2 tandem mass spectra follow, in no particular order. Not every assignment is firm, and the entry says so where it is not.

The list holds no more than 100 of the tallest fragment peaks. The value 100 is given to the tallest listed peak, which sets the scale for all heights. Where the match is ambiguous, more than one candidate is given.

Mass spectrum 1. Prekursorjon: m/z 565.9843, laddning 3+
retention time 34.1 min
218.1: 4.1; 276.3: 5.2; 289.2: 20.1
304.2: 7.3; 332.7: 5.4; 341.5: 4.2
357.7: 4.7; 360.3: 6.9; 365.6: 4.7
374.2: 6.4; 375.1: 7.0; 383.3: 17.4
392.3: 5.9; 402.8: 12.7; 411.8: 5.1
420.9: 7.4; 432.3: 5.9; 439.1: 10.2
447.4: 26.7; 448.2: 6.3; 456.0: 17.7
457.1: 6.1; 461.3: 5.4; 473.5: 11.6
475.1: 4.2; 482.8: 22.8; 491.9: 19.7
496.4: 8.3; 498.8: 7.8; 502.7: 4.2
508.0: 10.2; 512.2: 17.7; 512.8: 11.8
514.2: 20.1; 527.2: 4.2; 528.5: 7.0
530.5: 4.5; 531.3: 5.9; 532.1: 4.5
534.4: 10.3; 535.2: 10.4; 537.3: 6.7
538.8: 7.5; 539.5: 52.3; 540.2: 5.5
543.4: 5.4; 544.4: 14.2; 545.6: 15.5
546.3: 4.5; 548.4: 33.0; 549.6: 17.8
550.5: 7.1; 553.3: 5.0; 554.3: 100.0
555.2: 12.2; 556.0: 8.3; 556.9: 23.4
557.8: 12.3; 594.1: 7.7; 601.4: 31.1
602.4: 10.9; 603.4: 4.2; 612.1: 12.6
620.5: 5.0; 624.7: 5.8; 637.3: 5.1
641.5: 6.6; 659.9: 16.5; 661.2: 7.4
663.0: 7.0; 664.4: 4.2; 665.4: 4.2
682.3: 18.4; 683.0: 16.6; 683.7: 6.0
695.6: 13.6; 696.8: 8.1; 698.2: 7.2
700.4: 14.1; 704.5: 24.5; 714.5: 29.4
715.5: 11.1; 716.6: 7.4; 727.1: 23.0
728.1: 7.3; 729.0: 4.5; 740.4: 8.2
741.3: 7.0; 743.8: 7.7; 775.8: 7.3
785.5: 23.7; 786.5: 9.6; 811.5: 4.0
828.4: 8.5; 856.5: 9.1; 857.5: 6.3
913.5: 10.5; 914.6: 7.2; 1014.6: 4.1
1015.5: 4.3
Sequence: EGRNPQTGAALQIAAAK (moderate); EGRNPQTGAAIQIAAAK (very weak)
These differ only by I and L, which have the same mass.
Annotated peaks (best match):
* 554.3 = b5
* 539.5 = b11-H2O^2+
* 548.4 = b11^2+
* 601.4 = y6
* 714.5 = y7
* 447.4 = b9-H2O^2+
* 704.5 = b14^2+
* 785.5 = y8
* 482.8 = b10-H2O^2+
* 289.2 = y3
* 491.9 = b10^2+
* 682.3 = b6
* 659.9 = b13-H2O^2+
* 555.2 = b5 M+1
* 715.5 = y7 M+1
* 602.4 = y6 M+1
* 913.5 = y10
* 508.0 = y11^2+
* 786.5 = y8 M+1
* 856.5 = y9
* 914.6 = y10 M+1
* 360.3 = y4
* 857.5 = y9 M+1
* 620.5 = y13^2+
* 664.4 = b6-H2O
* 218.1 = y2
* 1014.6 = y11

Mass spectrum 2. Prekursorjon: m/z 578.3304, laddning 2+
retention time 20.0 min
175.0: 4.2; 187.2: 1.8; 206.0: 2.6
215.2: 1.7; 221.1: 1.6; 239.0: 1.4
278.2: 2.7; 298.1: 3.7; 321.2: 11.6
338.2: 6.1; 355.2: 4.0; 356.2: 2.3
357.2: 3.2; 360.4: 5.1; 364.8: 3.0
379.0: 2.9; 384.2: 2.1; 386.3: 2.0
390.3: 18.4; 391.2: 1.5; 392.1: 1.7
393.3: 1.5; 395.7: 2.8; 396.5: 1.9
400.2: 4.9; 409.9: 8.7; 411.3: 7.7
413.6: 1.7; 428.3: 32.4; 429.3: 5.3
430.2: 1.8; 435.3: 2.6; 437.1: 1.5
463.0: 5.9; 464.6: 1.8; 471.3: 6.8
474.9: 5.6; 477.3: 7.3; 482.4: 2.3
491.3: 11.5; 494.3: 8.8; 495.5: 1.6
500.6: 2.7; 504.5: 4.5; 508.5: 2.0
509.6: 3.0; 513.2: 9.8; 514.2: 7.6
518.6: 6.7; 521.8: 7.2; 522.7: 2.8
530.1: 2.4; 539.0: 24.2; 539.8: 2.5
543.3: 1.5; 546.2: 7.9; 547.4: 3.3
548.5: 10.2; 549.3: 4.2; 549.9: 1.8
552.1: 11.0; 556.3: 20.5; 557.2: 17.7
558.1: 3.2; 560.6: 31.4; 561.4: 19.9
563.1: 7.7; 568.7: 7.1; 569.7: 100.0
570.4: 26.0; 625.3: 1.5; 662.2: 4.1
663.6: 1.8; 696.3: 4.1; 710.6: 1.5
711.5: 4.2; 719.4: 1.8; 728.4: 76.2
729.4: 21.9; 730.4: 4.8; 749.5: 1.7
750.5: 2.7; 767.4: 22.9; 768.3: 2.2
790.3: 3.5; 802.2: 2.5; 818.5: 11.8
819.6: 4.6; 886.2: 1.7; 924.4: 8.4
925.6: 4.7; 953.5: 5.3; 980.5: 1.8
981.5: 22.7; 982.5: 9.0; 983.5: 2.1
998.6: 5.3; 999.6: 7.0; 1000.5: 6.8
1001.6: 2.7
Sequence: LTGRPHGVYR (moderate); ITGRPHGVYR (very weak)
These differ only by I and L, which have the same mass.
Annotated peaks (best match):
* 569.7 = precursor-H2O^2+
* 728.4 = y6
* 428.3 = b4
* 981.5 = b9
* 729.4 = y6 M+1
* 818.5 = b8
* 321.2 = y2-NH3
* 491.3 = b9^2+
* 982.5 = b9 M+1
* 494.3 = y4
* 409.9 = b8^2+
* 411.3 = b4-NH3
* 477.3 = y4-NH3
* 521.8 = y9^2+
* 471.3 = y8^2+
* 338.2 = y2
* 429.3 = b4 M+1
* 953.5 = a9
* 400.2 = a4
* 819.6 = b8 M+1
* 711.5 = y6-NH3
* 175.0 = y1
* 719.4 = b7
* 495.5 = y4 M+1

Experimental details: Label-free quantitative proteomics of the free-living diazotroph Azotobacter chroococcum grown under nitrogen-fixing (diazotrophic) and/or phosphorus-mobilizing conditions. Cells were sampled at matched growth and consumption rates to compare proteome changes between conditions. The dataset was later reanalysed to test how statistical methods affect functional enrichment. Cells washed in phosphate buffer, sonicated, proteins precipitated with 2D Clean-Up kit, resuspended in urea buffer; label-free LC-MS/MS on Orbitrap Fusion. Sample conditions: organism: Azotobacter chroococcum; strain: NCIMB 8003; material: cells. Peptides were produced with trypsin as the protease. Instrument and fragmentation method: Orbitrap Fusion, CID. Fragment tolerance: 0.5 m/z.